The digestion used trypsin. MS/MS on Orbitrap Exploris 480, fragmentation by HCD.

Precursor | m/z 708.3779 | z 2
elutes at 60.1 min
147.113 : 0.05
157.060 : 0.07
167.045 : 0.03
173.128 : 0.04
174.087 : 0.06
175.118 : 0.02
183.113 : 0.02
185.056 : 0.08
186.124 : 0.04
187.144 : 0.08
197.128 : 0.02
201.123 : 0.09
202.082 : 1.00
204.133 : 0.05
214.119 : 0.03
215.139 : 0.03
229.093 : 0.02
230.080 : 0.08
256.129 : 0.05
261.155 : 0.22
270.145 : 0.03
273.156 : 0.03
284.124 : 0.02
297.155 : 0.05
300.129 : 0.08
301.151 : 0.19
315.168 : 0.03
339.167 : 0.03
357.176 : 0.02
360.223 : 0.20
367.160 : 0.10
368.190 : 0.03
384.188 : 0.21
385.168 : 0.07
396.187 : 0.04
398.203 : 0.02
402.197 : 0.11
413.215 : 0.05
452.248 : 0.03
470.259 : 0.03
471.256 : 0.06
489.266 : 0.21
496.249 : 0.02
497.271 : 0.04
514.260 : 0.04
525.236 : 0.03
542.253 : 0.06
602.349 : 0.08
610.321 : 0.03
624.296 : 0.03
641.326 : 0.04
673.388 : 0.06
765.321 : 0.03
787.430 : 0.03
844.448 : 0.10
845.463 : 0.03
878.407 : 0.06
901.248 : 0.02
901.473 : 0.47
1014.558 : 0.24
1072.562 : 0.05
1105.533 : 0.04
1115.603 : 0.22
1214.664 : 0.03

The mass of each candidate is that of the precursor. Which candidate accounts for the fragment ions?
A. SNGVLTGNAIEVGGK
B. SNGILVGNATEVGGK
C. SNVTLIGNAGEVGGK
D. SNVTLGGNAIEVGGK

Result: D, SNVTLGGNAIEVGGK. Matches (b and y ions) = 12 for A, 7 for B, 12 for C and 16 for D.

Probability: 99%
Ion assignments: 147.113 -> y(1), 204.133 -> y(2), 261.155 -> y(3), 360.223 -> y(4), 489.266 -> y(5), 602.349 -> y(6), 673.388 -> y(7), 787.430 -> y(8), 844.448 -> y(9), 901.473 -> y(10), 1014.558 -> y(11), 1115.603 -> y(12), 1214.664 -> y(13), 202.082 -> b(2), 301.151 -> b(3), 402.197 -> b(4), 186.124 -> y(2)-H2O, 471.256 -> y(5)-H2O, 185.056 -> b(2)-NH3, 284.124 -> b(3)-NH3, 384.188 -> b(4)-H2O, 385.168 -> b(4)-NH3, 497.271 -> b(5)-H2O, 174.087 -> a(2), 273.156 -> a(3), 173.128 -> internal-VT-CO, 183.113 -> internal-VT-H2O, 187.144 -> internal-TL-CO, 197.128 -> internal-TL-H2O, 201.123 -> internal-VT, 214.119 -> internal-NV, 215.139 -> internal-TL, 229.093 -> internal-GGN, 297.155 -> internal-NVT-H2O, 300.129 -> internal-GGNA, 315.168 -> internal-NVT